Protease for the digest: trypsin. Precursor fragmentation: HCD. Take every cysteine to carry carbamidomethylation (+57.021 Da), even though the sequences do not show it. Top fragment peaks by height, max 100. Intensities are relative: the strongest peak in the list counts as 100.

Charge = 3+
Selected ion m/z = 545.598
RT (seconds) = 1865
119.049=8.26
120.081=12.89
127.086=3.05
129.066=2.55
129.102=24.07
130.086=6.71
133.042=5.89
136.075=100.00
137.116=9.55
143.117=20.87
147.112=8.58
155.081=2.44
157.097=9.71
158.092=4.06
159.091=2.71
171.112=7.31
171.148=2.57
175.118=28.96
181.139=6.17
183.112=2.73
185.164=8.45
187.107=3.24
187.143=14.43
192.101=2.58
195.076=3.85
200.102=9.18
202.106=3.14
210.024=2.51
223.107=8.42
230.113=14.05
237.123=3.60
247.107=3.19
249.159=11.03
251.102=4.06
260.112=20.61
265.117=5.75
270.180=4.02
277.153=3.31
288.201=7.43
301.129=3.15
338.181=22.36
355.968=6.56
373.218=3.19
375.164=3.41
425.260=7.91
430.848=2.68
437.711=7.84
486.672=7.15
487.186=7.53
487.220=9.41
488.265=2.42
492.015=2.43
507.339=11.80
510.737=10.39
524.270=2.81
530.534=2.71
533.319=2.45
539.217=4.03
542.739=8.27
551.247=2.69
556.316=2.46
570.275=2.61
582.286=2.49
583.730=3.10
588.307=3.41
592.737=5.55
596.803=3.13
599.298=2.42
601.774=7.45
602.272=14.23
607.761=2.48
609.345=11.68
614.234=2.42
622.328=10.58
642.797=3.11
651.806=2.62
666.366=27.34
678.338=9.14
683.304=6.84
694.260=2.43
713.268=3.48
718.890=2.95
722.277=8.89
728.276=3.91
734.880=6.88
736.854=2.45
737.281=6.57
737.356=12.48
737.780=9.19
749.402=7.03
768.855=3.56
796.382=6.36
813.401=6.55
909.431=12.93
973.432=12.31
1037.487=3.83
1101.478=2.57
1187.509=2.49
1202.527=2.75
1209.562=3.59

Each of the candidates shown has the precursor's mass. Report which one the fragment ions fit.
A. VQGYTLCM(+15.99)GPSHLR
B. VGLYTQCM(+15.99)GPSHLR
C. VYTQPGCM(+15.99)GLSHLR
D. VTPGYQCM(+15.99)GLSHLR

Candidate B. Per candidate, the matched b and y ions number 8 for A, 15 for B, 3 for C and 3 for D.

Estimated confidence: very strong, 99%
Peaks accounted for: 129.102 (a(2)), 133.042 (immonium C(cam)), 136.075 (immonium Y), 157.097 (b(2)), 158.092 (y(1)-NH3), 175.118 (y(1)), 270.180 (b(3)), 288.201 (y(2)), 338.181 (internal SHL), 425.260 (y(3)), 487.220 (y(8)^2), 542.739 (y(9)-NH3^2), 551.247 (y(9)^2), 601.774 (y(10)^2), 609.345 (y(5)), 666.366 (y(6)), 683.304 (y(11)^2), 749.402 (y(7)-CH4SO), 796.382 (y(7)-NH3), 813.401 (y(7)), 909.431 (y(8)-CH4SO), 973.432 (y(8)), 1037.487 (y(9)-CH4SO), 1101.478 (y(9)), 1202.527 (y(10))